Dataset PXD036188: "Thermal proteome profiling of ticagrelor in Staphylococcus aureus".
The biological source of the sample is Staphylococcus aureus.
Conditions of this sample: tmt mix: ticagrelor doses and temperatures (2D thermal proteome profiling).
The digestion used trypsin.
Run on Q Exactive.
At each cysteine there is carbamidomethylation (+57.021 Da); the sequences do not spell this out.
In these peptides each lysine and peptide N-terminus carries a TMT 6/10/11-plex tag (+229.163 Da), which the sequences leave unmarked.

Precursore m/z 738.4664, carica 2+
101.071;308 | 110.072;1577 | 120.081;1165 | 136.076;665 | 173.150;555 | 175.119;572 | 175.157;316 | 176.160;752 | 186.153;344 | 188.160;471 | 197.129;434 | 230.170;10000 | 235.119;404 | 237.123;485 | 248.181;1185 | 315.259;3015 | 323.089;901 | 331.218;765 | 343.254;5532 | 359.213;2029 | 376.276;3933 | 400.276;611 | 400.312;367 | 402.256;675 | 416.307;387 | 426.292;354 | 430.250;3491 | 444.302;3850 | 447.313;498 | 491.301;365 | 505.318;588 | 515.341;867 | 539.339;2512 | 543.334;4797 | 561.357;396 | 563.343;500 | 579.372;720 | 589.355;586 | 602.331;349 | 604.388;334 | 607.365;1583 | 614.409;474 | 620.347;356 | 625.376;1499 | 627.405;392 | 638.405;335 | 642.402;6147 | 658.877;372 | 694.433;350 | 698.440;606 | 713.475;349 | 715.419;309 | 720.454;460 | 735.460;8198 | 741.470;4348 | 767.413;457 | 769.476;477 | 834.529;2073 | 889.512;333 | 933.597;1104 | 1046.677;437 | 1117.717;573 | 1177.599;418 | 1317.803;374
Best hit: EAIVVPVYK - confident
Modified residues: only the fixed ones
Chemical formula: C65[13C]8H120N12[15N]2O17
Monoisotopic mass: 1474.9165 Da
Mass error: +1.2 ppm
Intensity explained: 60%
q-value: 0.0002
Order taken from the database: none
Marked peaks:
| m/z | ion |
|---|---|
| 376.28 | y1 |
| 539.34 | y2 |
| 638.41 | y3 |
| 735.46 | y4 |
| 834.53 | y5 |
| 933.60 | y6 |
| 1046.68 | y7 |
| 1117.72 | y8 |
| 359.21 | b1 |
| 430.25 | b2 |
| 543.33 | b3 |
| 642.40 | b4 |
| 741.47 | b5 |
| 331.22 | a1 |
| 402.26 | a2 |
| 515.34 | a3 |
| 614.41 | a4 |
| 713.48 | a5 |
| 197.13 | int. VP |
| 136.08 | immonium Y |
| 230.17 | whole tag |